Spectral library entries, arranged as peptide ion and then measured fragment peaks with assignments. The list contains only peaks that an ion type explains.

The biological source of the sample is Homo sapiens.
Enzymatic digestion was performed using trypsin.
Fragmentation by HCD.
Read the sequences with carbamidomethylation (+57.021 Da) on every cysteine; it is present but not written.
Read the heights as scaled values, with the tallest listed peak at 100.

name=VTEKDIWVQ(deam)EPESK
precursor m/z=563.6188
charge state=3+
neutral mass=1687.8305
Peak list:
> 129.103 40 = y1-H2O
> 130.087 8 = y1-NH3
> 147.113 12 = y1
> 159.092 76 = W immonium
> 173.129 20 = a2
> 183.113 8 = b2-H2O
> 199.108 12 = int. EP-CO
> 201.124 28 = b2
> 216.135 18 = y2-H2O
> 227.103 21 = int. EP
> 229.119 12 = int. DI
> 231.099 6 = int. TE
> 234.146 62 = y2
> 244.130 6 = int. KD
> 296.125 5 = int. PES-H2O
> 312.156 5 = b3-H2O
> 314.136 19 = int. PES
> 345.178 12 = y3-H2O
> 355.162 6 = int. EKD-H2O
> 373.174 5 = int. EKD
> 415.199 5 = int. DIW
> 442.231 8 = y4-H2O
> 458.264 5 = b4
> 460.242 100 = y4
> 474.222 8 = int. TEKD
> 543.292 9 = int. KDIW
> 555.280 5 = b5-H2O
> 571.275 27 = y5-H2O
> 573.290 14 = b5
> 589.286 17 = y5
> 686.372 20 = b6
> 700.316 21 = y6-H2O
> 718.327 43 = y6
> 817.398 22 = y7
> 872.452 17 = b7
> 1003.473 6 = y8
END
ID confidence: almost certain

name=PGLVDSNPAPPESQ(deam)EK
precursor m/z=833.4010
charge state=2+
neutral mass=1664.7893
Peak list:
> 240.170 2 = a3
> 258.144 4 = y2-H2O
> 268.165 22 = b3
> 276.155 6 = y2
> 324.153 1 = int. PPE
> 339.240 13 = a4
> 367.233 12 = b4
> 411.187 1 = int. PPES
> 482.261 25 = b5
> 492.233 9 = y4
> 551.282 6 = b6-H2O
> 569.290 6 = b6
> 584.265 2 = y11-NH3++
> 655.338 2 = a7
> 665.321 2 = b7-H2O
> 666.311 14 = b7-NH3
> 669.270 5 = int. PPESQ(deam)E
> 683.338 15 = b7
> 718.329 11 = y6
> 780.387 4 = b8
> 797.368 5 = y7-H2O
> 815.377 100 = y7
> 823.430 2 = a9
> 824.399 4 = prec-H2O++
> 851.425 17 = b9
> 965.451 2 = y9-H2O
> 983.466 55 = y9
> 1080.483 1 = y10-NH3
> 1097.518 7 = y10
> 1184.542 18 = y11
> 1299.570 23 = y12
> 1398.631 8 = y13
END
ID confidence: almost certain